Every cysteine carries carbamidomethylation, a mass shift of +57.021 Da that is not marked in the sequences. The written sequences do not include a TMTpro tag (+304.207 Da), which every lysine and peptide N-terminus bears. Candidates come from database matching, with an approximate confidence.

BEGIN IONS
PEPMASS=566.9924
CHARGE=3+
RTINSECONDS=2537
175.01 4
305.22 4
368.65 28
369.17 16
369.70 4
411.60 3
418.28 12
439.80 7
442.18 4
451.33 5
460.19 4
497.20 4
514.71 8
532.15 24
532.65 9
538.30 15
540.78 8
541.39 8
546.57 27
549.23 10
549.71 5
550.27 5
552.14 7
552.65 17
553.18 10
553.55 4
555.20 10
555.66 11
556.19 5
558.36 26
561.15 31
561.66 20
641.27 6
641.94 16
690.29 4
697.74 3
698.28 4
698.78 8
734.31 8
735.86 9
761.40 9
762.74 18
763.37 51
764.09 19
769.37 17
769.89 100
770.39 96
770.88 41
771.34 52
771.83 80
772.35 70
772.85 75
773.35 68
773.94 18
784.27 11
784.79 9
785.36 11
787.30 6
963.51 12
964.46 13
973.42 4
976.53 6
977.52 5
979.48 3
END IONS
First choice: IGNTGTDKER - fairly confident
Bond coverage: 5 of 9; Species: Streptomyces formicae; Neutral mass: 1697.955 Da
Peak identities: y1 175.01, y3 2+ 368.65, b1 418.28, y7 2+ 555.66, p-H2O 3+ 561.15, y9 2+ 641.27, b4 690.29, b9 2+ 763.37, b7 963.51

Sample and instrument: The sample was obtained from Streptomyces formicae. Experimental condition: material: whole-cell biomass; medium: SFM agar; time: 5 days growth. Peptides were produced with trypsin as the protease. Mass spectrometer Orbitrap Eclipse, fragmentation CID. The fragment scans are low resolution (about ±0.5 m/z).